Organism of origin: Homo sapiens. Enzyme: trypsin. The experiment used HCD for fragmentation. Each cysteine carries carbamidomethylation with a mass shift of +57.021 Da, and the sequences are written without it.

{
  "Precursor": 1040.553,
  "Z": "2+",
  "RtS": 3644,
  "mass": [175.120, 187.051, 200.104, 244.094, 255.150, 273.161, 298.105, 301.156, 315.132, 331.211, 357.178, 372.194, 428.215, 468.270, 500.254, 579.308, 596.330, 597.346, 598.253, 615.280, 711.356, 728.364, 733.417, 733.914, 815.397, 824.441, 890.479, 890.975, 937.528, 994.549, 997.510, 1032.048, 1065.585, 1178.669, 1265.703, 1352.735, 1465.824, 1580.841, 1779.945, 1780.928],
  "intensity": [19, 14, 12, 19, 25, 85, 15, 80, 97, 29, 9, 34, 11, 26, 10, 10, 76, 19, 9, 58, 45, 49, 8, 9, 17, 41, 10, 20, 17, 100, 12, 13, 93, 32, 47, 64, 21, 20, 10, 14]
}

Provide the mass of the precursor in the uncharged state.
2079.091 Da, i.e. (m/z − 1.00728) × 2.

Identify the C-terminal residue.
Arginine (R)

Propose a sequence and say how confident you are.
WIAQ[+0.9840]DLSSLAGLLDQHGVR
Posterior probability: 0.99
Other candidates: n/a

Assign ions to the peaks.
y1 (175.120), int DQ (244.094), y3 (331.211), int LDQ (357.178), y4 (468.270), b4 (500.254), y5-NH3 (579.308), y5 (596.330), b5-NH3 (598.253), b5 (615.280), y6 (711.356), b6 (728.364), y14++ (733.417), y14++ iso1 (733.914), b7 (815.397), y7 (824.441), y17++ (890.975), y8 (937.528), y9 (994.549), b9-H2O (997.510), y10 (1065.585), y11 (1178.669), y12 (1265.703), y13 (1352.735), y14 (1465.824), y15 (1580.841), y17 (1780.928)

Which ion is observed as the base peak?
The signal at m/z 994.549 is annotated y9: the last 9 residues (GLLDQHGVR), charge 1+.

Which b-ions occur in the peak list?
b4, b5, b6 and b7.